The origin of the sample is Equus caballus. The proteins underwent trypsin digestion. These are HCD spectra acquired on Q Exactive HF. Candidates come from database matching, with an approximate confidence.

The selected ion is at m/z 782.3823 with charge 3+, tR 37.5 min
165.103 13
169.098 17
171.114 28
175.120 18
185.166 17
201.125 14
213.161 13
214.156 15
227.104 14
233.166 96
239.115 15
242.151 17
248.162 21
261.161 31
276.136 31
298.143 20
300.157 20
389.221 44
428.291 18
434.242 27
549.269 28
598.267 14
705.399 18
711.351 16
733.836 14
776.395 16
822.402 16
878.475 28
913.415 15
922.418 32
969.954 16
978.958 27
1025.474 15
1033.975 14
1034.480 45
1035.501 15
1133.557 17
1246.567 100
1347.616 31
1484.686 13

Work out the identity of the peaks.
248.162 (y2 +TK) | 434.242 (y3 +W) | 549.269 (y4 +D) | 776.395 (y6 +NI) | 1034.480 (y8 +EE) | 1246.567 (y10 +PD) | 1347.616 (y11 +T) | 1484.686 (y12 +H) | 922.418 (y15²⁺ +MVE) | 978.958 (y16²⁺ +L) | 261.161 (b2 +LF) | 389.221 (b3 +Q) | 733.836 (y12-H2O²⁺) | 913.415 (y15-H2O²⁺) | 969.954 (y16-H2O²⁺) | 1033.975 (y17-H2O²⁺) | 233.166 (a2) | 214.156 (int. QL-CO) | 239.115 (int. HT) | 242.151 (int. QL) | 276.136 (int. FQ)

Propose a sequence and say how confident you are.
LFQLMVEHTPDEENIDWTK
How sure: very high, 99%
Other candidates: nothing close